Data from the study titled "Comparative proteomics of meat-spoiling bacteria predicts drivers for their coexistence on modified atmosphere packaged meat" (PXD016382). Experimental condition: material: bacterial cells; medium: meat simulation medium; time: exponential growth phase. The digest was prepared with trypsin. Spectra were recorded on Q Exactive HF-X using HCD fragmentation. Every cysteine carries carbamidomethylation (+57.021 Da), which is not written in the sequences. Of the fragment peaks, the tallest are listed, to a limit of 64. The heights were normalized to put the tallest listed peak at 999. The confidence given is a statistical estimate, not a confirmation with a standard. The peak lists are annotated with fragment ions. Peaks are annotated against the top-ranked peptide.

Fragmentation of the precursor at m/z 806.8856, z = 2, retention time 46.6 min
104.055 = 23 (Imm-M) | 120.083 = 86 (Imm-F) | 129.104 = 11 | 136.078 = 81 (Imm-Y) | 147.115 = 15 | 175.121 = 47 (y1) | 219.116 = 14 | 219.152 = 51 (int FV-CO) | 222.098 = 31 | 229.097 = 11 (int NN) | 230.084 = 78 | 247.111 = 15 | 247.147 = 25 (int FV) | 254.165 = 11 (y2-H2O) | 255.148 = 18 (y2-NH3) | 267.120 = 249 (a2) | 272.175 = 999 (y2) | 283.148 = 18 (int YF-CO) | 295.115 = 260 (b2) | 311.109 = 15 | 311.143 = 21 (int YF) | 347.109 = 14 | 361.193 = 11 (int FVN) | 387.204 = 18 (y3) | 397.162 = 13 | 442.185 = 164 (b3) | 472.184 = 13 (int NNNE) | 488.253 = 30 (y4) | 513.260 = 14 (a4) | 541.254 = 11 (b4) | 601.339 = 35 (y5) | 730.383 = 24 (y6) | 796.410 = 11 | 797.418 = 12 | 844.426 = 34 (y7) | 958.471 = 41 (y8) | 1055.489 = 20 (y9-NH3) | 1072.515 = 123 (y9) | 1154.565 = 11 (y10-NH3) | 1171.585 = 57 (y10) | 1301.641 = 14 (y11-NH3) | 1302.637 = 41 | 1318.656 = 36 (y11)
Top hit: MYFVNNNEITDPR (99%)
Mods: none | Precursor error: +13.3 ppm | Matched intensity: 90% | From protein: lipoate--protein ligase (RAK27_07330, A0AAW9K2E4) | Order not shown by the fragments: M1-Y2